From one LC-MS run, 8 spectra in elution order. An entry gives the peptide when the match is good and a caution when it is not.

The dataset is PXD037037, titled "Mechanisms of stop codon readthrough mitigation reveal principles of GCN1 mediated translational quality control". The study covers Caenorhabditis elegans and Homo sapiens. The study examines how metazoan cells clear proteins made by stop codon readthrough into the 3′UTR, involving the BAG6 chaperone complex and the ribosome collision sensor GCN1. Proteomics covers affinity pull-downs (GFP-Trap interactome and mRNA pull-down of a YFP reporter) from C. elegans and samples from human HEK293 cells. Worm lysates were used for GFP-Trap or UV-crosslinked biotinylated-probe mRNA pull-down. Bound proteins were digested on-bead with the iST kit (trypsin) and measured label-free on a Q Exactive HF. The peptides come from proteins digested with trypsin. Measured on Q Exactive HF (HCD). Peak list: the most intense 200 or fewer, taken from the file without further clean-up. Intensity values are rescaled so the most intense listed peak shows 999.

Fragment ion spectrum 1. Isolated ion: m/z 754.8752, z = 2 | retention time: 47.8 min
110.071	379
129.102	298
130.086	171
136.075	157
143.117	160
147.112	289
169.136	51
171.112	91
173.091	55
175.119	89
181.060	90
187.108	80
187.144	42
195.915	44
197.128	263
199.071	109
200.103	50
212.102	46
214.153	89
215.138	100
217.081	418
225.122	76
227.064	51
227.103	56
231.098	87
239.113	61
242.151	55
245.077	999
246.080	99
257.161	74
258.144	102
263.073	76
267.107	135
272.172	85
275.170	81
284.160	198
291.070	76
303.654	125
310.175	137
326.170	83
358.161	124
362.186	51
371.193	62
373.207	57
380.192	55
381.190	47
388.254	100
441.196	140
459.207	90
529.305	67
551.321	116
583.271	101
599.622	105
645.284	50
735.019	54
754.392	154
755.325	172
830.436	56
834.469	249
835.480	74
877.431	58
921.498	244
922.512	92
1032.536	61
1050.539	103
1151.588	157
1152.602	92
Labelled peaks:
147.112 y1 +K
275.170 y2 +Q
388.254 y3 +I
551.321 y4 +Y
834.469 y6 +PK(cm)
921.498 y7 +S
1050.539 y8 +E
1151.588 y9 +T
245.077 b2 +DE
358.161 b3 +L
459.207 b4 +T
129.102 y1-H2O
130.086 y1-NH3
257.161 y2-H2O
258.144 y2-NH3
1032.536 y8-H2O
227.064 b2-H2O
441.196 b4-H2O
217.081 a2
187.144 int(LT-CO)
197.128 int(LT-H2O)
214.153 int(IQ-CO)
215.138 int(LT)
231.098 int(TE)
242.151 int(IQ)
284.160 int(PK(cm))
371.193 int(SPK(cm))
136.075 Y immonium
246.080 b2 isotope
835.480 y6 isotope
Proposed peptide: DELTESPK(cm)YIQK
Confidence in the match: 75%

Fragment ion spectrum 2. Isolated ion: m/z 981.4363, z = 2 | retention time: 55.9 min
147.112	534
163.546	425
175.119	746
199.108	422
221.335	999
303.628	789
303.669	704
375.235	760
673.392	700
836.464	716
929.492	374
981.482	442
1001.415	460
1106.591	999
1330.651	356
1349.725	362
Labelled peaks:
175.119 y1 +R
375.235 y3 +TV
673.392 y6 +GQI
836.464 y7 +Y
1106.591 y10 +GNV
Proposed peptide: C(cam)SSMM(ox)NQGNVYGQITVR picked at isotope +1
Confidence in the match: 55%
Close rivals: C(cam)SSM(ox)MNQGNVYGQITVR picked at isotope +1 (35%)
Same sequence; the site is what is uncertain.

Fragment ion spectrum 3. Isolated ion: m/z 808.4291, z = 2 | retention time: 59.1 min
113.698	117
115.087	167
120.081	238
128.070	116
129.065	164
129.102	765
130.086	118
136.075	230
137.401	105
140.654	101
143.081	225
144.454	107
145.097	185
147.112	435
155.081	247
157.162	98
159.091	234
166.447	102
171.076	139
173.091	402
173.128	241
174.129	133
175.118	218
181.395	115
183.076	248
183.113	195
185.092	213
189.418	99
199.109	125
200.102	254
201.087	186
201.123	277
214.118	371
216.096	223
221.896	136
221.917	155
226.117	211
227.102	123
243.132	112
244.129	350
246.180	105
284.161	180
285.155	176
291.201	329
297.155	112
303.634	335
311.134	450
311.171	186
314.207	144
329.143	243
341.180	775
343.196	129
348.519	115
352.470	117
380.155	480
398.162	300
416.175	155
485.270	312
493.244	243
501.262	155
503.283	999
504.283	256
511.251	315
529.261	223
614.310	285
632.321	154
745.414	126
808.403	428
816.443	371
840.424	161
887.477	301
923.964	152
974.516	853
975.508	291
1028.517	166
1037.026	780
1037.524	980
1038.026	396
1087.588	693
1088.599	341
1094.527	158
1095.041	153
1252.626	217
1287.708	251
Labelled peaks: nothing assigned
Proposed peptide: unidentified

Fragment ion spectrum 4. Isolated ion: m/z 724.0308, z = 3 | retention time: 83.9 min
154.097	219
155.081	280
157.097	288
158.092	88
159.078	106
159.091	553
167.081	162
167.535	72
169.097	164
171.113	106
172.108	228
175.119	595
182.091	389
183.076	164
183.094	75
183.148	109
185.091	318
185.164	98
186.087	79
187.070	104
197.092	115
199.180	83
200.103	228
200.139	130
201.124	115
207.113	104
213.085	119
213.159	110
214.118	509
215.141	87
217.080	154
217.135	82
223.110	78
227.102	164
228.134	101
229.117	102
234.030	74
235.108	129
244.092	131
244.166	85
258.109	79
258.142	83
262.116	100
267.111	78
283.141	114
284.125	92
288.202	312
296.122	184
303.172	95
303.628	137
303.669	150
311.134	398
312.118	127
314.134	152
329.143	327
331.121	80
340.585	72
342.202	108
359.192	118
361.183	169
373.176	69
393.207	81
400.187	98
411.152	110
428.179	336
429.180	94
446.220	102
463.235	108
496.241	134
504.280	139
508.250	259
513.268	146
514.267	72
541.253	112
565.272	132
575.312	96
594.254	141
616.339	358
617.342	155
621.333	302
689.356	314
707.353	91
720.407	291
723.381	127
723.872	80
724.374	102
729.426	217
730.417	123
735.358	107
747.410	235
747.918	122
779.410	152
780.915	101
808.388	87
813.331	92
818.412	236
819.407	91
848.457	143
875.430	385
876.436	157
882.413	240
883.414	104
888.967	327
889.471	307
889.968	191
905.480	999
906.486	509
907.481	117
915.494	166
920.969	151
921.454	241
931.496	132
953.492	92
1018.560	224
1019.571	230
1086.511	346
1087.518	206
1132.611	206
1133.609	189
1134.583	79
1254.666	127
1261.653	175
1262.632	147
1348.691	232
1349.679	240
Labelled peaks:
175.119 y1 +R
288.202 y2 +L
616.339 y5 +AQE
729.426 y6 +I
915.494 y7 +W
1254.666 y10 +PEI
779.410 y12 2+ +M(ox)R
920.969 y15 2+ +PAD
200.103 b2 +QA
329.143 b3 +E
158.092 y1-NH3
747.410 y12-CH4SO 2+
888.967 y15-CH4SO 2+
182.091 b2-H2O
183.076 b2-NH3
311.134 b3-H2O
312.118 b3-NH3
594.254 b6-H2O
172.108 a2
284.125 int(PAD)
159.091 W immonium
183.094 b2-H2O isotope
617.342 y5 isotope
747.918 y12-CH4SO 2+ isotope
889.471 y15-CH4SO 2+ isotope
889.968 y15-CH4SO 2+ 2nd isotope
Proposed peptide: QAEPADM(ox)RPEIWIAQELR picked at isotope +1
Confidence in the match: 90%
Close rivals: QAEPADMRPEIW(ox)IAQELR picked at isotope +1 (5%)
Same sequence; the site is what is uncertain.

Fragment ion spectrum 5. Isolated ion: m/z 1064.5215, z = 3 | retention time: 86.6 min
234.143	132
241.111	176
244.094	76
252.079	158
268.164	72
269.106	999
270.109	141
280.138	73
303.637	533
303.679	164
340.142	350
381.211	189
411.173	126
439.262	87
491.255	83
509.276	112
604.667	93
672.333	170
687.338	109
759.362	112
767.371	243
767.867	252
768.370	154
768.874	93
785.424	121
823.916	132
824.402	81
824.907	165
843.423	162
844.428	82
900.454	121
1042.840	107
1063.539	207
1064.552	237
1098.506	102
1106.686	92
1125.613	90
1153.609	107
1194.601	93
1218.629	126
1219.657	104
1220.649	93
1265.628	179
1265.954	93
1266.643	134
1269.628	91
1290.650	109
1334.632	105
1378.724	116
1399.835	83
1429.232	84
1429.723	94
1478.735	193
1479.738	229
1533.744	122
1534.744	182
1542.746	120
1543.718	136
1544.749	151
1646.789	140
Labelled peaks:
234.143 y2 +SK
381.211 y3 +F
509.276 y4 +Q
672.333 y5 +Y
785.424 y6 +I
900.454 y7 +D
1542.746 y13
269.106 b2 +MH
340.142 b3 +A
411.173 b4 +A
687.338 b6 +YI
843.423 b7 +R
1153.609 b11
1290.650 b12 +H
1533.744 b14 +QD
767.371 b14 2+
1646.789 b15 +L
823.916 b15 2+
491.255 y4-H2O
1098.506 y9-CH4SO
241.111 a2
244.094 int(QD)
268.164 int(PLG)
280.138 int(HAA)
270.109 b2 isotope
767.867 b14 2+ isotope
768.370 b14 2+ 2nd isotope
768.874 b14 2+ 3rd isotope
844.428 b7 isotope
1534.744 b14 isotope
Proposed peptide: MHAAYIRPGGVHQDLPLGLM(ox)DDIYQFSK picked at isotope +3
Confidence in the match: 85%
Close rivals: MHAAYIRPGGVHQ(deam)DLPLGLM(ox)DDIYQFSK picked at isotope +2 (10%)
A deamidated peptide is hard to tell from a heavier isotope of the unmodified one.

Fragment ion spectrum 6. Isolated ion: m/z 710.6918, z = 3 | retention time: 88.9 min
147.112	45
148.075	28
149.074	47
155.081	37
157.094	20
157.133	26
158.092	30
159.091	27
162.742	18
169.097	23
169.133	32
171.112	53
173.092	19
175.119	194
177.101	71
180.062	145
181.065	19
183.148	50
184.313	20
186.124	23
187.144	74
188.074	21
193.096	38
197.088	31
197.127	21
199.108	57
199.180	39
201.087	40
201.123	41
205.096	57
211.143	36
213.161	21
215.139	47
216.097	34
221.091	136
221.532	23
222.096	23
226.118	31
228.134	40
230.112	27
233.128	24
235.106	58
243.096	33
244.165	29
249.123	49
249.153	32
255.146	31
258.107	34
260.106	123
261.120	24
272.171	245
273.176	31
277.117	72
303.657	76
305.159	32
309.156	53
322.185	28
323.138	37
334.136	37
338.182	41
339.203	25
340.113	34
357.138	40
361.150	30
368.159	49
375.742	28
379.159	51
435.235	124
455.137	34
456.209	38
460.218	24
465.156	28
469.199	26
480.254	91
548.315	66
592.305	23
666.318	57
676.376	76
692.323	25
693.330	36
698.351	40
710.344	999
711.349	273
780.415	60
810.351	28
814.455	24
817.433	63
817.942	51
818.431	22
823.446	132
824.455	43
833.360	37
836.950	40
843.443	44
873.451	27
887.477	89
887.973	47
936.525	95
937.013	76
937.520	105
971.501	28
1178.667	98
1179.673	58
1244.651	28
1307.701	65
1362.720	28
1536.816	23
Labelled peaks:
175.119 y1 +R
272.171 y2 +P
435.235 y3 +Y
548.315 y4 +L
676.376 y5 +Q
823.446 y6 +F
936.525 y7 +L
1178.667 y9 +GK(cam)
1307.701 y10 +E
1536.816 y12 +TQ
817.433 y13 2+ +P
221.091 b2 +YG
368.159 b3 +F
158.092 y1-NH3
255.146 y2-NH3
873.451 y14-NH3 2+
193.096 a2
456.209 int(EPTQ)
222.096 b2 isotope
273.176 y2 isotope
817.942 y13 2+ isotope
824.455 y6 isotope
937.520 y7 isotope
1179.673 y9 isotope
Proposed peptide: YGFEPTQEGK(cam)LFQLYPR
Confidence in the match: 75%

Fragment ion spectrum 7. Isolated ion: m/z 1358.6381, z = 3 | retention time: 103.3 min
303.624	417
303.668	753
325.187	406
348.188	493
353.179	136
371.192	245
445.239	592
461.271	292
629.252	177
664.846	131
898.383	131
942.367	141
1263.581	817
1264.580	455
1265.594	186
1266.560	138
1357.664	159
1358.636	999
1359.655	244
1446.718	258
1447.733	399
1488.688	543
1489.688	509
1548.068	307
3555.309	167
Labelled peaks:
348.188 y3 +SNK
461.271 y4 +L
1263.581 y11
1488.688 y13 +PQ
371.192 b3 +QEI
353.179 b3-H2O
325.187 int(PVQ)
1264.580 y11 isotope
1265.594 y11 2nd isotope
1489.688 y13 isotope
Proposed peptide: QEIPVQPTTSYSIQNLYSYENQPQPSDEC(cam)TLLSNK picked at isotope +2
Confidence in the match: 30%
Close rivals: QEIPVQPTTSYSIQN(deam)LYSYENQPQPSDEC(cam)TLLSNK picked at isotope +1 (10%); QEIPVQPTTSYSIQNLYSYEN(deam)QPQPSDEC(cam)TLLSNK picked at isotope +1 (10%)
A deamidated peptide is hard to tell from a heavier isotope of the unmodified one.

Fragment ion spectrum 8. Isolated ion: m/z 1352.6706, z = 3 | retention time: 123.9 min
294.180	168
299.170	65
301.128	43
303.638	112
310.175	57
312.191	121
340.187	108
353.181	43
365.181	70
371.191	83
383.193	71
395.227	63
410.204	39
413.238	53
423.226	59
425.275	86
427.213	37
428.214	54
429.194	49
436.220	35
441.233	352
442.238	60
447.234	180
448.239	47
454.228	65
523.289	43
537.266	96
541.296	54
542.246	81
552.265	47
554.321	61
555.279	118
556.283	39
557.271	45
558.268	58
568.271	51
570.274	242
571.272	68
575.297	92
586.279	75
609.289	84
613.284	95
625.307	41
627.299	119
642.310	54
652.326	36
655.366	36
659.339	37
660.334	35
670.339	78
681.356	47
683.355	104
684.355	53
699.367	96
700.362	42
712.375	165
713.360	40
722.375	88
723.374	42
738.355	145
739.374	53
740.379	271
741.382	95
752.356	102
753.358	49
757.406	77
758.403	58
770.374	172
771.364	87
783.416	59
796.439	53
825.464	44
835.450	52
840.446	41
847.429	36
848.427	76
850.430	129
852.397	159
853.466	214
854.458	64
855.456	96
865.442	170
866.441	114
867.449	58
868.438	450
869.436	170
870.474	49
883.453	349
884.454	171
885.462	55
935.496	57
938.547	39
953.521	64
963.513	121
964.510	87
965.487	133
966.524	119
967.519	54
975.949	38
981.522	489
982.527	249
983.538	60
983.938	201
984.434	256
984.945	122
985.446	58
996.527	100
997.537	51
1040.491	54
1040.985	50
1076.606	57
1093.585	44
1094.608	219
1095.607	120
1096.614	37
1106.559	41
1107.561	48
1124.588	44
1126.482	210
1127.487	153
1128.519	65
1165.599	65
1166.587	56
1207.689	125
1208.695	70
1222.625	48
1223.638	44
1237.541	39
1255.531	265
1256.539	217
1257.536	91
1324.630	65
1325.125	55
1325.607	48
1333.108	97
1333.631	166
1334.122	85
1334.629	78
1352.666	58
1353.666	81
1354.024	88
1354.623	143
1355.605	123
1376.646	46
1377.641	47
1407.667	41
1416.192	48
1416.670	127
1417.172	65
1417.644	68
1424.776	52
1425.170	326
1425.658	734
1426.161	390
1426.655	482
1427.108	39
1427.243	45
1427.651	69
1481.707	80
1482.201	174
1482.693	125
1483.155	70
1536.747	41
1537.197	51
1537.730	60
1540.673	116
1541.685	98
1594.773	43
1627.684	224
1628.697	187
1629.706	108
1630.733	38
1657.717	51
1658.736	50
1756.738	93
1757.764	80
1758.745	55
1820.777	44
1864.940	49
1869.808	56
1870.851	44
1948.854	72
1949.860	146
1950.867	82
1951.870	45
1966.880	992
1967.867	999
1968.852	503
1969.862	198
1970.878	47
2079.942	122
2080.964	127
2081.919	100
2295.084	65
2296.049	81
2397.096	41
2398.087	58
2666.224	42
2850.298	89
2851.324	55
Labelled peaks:
310.175 y2 +YK
447.234 y3 +H
575.297 y4 +Q
738.355 y5 +Y
1126.482 y8 +C(cam)LN(deam)
1255.531 y9 +E
1354.623 y10 +V
1425.658 y11 +A
1540.673 y12 +D
1627.684 y13 +S
1756.738 y14 +E
1869.808 y15 +L
1966.880 y16 +P
983.938 y16 2+
2079.942 y17 +L
1040.491 y17 2+
2295.084 y19 +SQ
1333.108 y23 2+
1376.646 y24 2+ +S
1425.170 y25 2+ +P
1481.707 y26 2+ +L
425.275 b4
796.439 b7 +LEE
853.466 b8 +G
1094.608 b10 +LQ
1207.689 b11 +L
558.268 y4-NH3
1237.541 y9-H2O
1948.854 y16-H2O
1949.860 y16-NH3
1324.630 y23-NH3 2+
1416.670 y25-NH3 2+
1536.747 y27-H2O 2+
1537.197 y27-NH3 2+
835.450 b8-H2O
1076.606 b10-H2O
1864.940 b34-H2O 2+
825.464 a8
1352.666 prec 3+
294.180 int(IPT-H2O)
299.170 int(GLQ)
301.128 int(HY)
312.191 int(IPT)
340.187 int(PLE)
371.191 int(PTAT)
383.193 int(PSPT)
395.227 int(LPSP)
428.214 int(EGLQ)
429.194 int(LEEG)
441.233 int(PTLE)
454.228 int(PSPTA)
542.246 int(PLESD)
555.279 int(PSPTAT)
570.274 int(PTLEE)
586.279 int(PTATSQ)
613.284 int(PLESDA)
627.299 int(PTLEEG)
442.238 int(PTLE) isotope
448.239 y3 isotope
556.283 int(PSPTAT) isotope
571.272 int(PTLEE) isotope
984.434 y16 2+ isotope
1040.985 y17 2+ isotope
1095.607 b10 isotope
1096.614 b10 2nd isotope
1127.487 y8 isotope
1208.695 b11 isotope
1256.539 y9 isotope
1257.536 y9 2nd isotope
1325.125 y23-NH3 2+ isotope
1417.172 y25-NH3 2+ isotope
1426.655 y11 isotope
1427.651 y11 2nd isotope
1482.201 y26 2+ isotope
1482.693 y26 2+ 2nd isotope
1541.685 y12 isotope
1628.697 y13 isotope
1629.706 y13 2nd isotope
1950.867 y16-NH3 isotope
1951.870 y16-NH3 2nd isotope
1967.867 y16 isotope
Proposed peptide: IIPTLEEGLQLPSPTATSQLPLESDAVEC(cam)LN(deam)YQHYK
Confidence in the match: 45%